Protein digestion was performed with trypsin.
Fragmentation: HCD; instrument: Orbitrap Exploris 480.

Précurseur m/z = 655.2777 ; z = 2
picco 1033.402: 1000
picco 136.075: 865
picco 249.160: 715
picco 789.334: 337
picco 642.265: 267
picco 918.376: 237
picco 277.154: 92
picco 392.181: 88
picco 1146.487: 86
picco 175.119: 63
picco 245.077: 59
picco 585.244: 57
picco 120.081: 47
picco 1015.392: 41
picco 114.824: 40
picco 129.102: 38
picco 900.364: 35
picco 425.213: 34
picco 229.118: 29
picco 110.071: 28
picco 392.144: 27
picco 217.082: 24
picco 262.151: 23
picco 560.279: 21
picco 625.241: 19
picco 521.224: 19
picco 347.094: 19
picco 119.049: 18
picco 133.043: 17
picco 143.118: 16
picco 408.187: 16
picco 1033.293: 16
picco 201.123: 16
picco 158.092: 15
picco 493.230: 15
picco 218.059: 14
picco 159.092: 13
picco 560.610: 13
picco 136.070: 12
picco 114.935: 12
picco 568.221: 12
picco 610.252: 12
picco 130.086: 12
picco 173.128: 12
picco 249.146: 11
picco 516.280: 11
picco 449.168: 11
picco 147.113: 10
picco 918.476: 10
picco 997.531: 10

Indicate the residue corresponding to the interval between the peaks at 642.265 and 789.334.
Taking the difference yields 147.069, in agreement with phenylalanine (F), residue mass 147.068.

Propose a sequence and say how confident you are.
YIDEFGC[Carbamidomethyl]YSR
Est. probability: 99%

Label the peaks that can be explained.
120.08 = Imm-F, 133.04 = Imm-C(cam), 136.08 = Imm-Y, 158.09 = y1-NH3, 175.12 = y1, 201.12 = int. ID-CO, 217.08 = int. DE-CO, 218.06 = int. GC[Carbamidomethyl], 229.12 = int. ID, 245.08 = int. DE, 249.16 = a2, 262.15 = y2, 277.15 = b2, 392.14 = int. DEF, 392.18 = b3, 408.19 = y3-NH3, 425.21 = y3, 449.17 = int. DEFG, 493.23 = a4, 521.22 = b4, 568.22 = y4-NH3, 585.24 = y4, 625.24 = y5-NH3, 642.27 = y5, 789.33 = y6, 900.36 = y7-H2O, 918.38 = y7, 1015.39 = y8-H2O, 1033.40 = y8, 1146.49 = y9

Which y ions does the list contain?
y1, y2, y3, y4, y5, y6, y7, y8 and y9.